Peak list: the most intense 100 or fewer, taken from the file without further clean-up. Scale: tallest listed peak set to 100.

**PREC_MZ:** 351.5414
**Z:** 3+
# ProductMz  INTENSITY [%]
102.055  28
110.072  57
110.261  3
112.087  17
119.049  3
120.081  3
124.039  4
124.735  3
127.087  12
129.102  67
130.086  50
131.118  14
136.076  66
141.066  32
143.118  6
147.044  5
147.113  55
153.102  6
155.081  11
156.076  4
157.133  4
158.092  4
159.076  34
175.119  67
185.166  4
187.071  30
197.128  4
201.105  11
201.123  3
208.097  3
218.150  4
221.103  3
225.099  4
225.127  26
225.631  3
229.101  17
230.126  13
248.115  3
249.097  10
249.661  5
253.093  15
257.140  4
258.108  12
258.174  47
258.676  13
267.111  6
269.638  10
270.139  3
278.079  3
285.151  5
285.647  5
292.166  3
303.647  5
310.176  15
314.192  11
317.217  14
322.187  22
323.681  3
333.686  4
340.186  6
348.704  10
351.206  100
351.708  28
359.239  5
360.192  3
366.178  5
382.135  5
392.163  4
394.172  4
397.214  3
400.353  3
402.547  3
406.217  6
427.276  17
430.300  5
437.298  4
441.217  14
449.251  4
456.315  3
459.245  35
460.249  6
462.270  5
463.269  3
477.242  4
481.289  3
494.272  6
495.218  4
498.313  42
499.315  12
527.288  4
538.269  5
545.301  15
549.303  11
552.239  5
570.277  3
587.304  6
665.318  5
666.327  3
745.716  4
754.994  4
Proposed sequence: KLDHELGIK (prob. 0.99)
Mods: none; Elemental formula: C47H81N13O14; Calculated mass: 1051.6026 Da; Error: -0.2 ppm; Explained intensity: 24%; Bonds covered: 7 of 8; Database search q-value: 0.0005; Order not shown by the fragments: K1-L2
Explained peaks:
m/z 129.102: y1-H2O
m/z 110.072: Imm-H
m/z 147.113: y1
m/z 130.086: y1-NH3
m/z 102.055: Imm-E
m/z 317.217: y3
m/z 348.704: y6^2
m/z 340.186: b3-NH3
m/z 406.217: y7^2
m/z 494.272: b4
m/z 303.647: b5-NH3^2
m/z 430.300: y4
m/z 477.242: b4-NH3
m/z 397.214: b7^2
m/z 360.192: b6-NH3^2

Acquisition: Organism(s): Neurospora crassa. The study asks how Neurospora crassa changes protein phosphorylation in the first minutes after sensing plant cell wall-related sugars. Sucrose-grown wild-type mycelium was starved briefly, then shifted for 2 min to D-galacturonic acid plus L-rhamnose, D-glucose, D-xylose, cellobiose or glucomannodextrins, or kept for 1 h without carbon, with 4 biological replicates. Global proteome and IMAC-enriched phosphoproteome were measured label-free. Proteolysis was carried out with trypsin. MS used: Q Exactive.